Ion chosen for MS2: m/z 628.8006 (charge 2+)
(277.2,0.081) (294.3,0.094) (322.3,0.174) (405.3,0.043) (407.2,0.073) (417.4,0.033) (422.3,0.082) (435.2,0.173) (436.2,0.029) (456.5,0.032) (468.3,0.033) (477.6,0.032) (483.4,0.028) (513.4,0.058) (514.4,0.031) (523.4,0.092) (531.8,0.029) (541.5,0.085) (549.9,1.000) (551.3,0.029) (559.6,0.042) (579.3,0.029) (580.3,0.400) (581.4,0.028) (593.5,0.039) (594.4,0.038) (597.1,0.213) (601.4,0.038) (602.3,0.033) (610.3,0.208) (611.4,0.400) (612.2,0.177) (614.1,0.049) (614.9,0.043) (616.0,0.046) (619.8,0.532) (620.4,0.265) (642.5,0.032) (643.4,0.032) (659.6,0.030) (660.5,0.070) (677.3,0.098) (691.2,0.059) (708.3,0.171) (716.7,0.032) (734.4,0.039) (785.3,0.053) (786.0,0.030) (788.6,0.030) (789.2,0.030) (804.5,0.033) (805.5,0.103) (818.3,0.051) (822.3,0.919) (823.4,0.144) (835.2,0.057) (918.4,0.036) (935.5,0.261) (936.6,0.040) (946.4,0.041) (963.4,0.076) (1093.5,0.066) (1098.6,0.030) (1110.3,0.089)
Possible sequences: {"SAYINQGTQM[Oxidation]K": 0.99}
Intensity explained: 65% | Backbone bonds with an ion: 9 of 10
Interpreted peaks: 277.2 (y2-NH3); 294.3 (y2 or a3); 322.3 (b3); 407.2 (a4); 422.3 (y3); 435.2 (b4); 436.2 (b4 13C); 523.4 (y4); 549.9 (y9²⁺); 580.3 (y5); 581.4 (y5 13C); 619.8 (prec-H2O²⁺); 677.3 (b6); 708.3 (y6); 734.4 (b7); 818.3 (b8-NH3); 822.3 (y7); 823.4 (y7 13C); 918.4 (y8-NH3); 935.5 (y8); 936.6 (y8 13C); 946.4 (b9-NH3); 963.4 (b9); 1093.5 (b10-NH3); 1098.6 (y9); 1110.3 (b10)

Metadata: Organisms in this study: Bathymodiolus thermophilus and Bathymodiolus azoricus. Peptides were produced with trypsin as the protease. Fragment m/z values are accurate only to about 0.5.